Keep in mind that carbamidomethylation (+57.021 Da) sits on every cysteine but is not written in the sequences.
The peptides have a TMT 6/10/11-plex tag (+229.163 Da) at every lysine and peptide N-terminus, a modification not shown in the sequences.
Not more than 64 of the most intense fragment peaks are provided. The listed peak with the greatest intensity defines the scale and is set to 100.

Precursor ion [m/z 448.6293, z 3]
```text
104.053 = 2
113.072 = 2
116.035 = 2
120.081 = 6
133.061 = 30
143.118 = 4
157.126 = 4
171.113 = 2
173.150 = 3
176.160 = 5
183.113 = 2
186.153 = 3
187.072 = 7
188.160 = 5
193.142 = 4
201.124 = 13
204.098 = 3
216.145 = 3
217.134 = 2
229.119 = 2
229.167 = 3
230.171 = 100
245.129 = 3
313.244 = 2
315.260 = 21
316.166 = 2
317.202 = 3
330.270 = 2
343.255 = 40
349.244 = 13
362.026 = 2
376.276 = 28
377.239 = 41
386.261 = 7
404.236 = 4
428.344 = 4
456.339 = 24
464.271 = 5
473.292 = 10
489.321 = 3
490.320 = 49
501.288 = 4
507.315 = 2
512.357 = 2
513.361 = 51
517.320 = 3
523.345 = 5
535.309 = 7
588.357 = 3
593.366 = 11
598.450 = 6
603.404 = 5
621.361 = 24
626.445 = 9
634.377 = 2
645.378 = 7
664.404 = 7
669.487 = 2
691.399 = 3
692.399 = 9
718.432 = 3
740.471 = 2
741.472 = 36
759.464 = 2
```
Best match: IIGIDINK
Chance of being right: 99%
Modifications: only the fixed ones
Chemical formula: C56[13C]8H112N12[15N]2O16
Calculated mass: 1342.8590 Da
Measured neutral mass: 1342.866 Da
Order not shown by the fragments: none
Marked peaks:
int. IG-CO: 143.118
int. IG: 171.113
int. ID-CO: 201.124
int. ID: 229.119
whole tag: 230.171
a1: 315.260
b1: 343.255
y1: 376.276
a2: 428.344
b2: 456.339
y2-NH3: 473.292
y2: 490.320
b3: 513.361
a4: 598.450
y3: 603.404
b4: 626.445
y4: 718.432
b5: 741.472

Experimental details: Species: Mus musculus. Gastrocnemius or tibialis anterior lysed in SDC, trypsin digested, TMT 10-plex labeled, high-pH fractionated into 12 fractions; nanoLC (EASY-nLC 1000, C18, 90 min gradient) on Q Exactive HF, HCD. Conditions of this sample: material: skeletal muscle. Digestion of the proteins employed trypsin. Acquisition was done on Q Exactive HF.